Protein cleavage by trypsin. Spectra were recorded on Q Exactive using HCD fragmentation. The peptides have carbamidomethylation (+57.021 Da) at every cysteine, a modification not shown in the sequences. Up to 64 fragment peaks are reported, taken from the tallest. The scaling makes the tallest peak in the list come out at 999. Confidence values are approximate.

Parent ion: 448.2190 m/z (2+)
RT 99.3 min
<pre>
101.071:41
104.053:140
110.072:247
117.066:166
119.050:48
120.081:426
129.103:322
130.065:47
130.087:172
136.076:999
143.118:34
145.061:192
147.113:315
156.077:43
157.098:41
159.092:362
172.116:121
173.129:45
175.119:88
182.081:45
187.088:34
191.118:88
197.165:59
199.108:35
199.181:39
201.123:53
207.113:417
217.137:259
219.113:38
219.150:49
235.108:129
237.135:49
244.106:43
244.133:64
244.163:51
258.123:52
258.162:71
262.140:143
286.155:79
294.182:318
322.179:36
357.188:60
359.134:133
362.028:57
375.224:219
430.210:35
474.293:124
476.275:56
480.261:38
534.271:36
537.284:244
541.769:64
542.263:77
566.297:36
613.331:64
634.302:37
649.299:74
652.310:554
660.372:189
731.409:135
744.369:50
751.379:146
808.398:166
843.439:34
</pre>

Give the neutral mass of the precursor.
With 1.00728 as the proton mass, (m/z − 1.00728) × 2 = 894.423 Da.

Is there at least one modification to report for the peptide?
No.

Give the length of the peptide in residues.
Its length is 8 residues.

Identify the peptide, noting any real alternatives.
SGVDGWFK 0.99

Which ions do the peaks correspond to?
147.113 y1, 294.182 y2, 480.261 y3, 537.284 y4, 652.310 y5, 751.379 y6, 808.398 y7, 145.061 b2, 129.103 y1-H2O, 130.087 y1-NH3, 634.302 y5-H2O, 117.066 a2, 359.134 int DGW, 120.081 immonium F, 159.092 immonium W

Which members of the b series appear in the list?
b2.

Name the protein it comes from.
Protein kinase C (PRKCB, A0A1D5PUY5, Gallus gallus), residues 268 to 275 (not unique: other genes encoding it, 1).

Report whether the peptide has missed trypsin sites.
There are none.